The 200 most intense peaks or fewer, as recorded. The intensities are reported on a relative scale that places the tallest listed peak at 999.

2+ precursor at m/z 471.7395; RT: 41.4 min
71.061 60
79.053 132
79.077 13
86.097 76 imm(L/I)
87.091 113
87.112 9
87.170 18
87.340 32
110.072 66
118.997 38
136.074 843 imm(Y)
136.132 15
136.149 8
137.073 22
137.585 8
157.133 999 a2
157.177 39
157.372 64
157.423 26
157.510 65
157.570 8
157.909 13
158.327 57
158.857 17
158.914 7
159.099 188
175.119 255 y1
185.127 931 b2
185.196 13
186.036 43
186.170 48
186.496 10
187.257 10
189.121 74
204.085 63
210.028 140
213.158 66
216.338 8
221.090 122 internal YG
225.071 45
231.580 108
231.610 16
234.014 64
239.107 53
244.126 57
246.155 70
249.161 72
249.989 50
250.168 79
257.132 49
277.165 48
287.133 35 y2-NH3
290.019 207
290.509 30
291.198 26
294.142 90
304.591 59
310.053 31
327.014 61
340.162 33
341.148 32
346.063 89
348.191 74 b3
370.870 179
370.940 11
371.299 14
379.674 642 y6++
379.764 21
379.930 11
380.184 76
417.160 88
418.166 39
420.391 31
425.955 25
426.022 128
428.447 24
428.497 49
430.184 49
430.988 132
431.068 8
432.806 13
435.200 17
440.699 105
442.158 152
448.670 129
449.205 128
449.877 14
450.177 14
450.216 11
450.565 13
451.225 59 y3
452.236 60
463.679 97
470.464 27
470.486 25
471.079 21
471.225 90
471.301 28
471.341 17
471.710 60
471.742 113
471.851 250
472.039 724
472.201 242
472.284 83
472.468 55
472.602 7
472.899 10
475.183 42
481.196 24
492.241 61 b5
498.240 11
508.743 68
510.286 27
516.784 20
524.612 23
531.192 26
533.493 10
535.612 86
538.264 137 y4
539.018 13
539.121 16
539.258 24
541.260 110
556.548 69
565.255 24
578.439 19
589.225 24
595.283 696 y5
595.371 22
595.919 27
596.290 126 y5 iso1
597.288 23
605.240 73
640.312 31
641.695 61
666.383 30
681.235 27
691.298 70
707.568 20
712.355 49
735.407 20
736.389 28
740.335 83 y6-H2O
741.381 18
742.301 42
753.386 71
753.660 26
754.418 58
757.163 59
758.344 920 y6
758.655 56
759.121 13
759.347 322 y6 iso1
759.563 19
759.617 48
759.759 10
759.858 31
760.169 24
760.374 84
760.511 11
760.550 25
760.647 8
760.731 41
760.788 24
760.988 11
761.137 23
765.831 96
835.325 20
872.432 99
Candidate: ALYGSFER (good, 95%)
Modified residues: none; Formula: C43H63N11O13; Explained intensity: 43%; Protein: Threonine--tRNA ligase (thrS, I3R5H0); Residues: 512-519; Protein's organism: Haloferax mediterranei

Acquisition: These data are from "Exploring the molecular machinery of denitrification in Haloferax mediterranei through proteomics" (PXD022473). The sample was prepared from Haloferax mediterranei ATCC 33500. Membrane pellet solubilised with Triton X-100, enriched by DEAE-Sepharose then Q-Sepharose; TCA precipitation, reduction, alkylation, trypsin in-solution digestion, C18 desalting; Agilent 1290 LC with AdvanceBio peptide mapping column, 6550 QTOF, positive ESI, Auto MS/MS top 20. Proteins were cut into peptides with trypsin. Ion dissociation was performed by CID.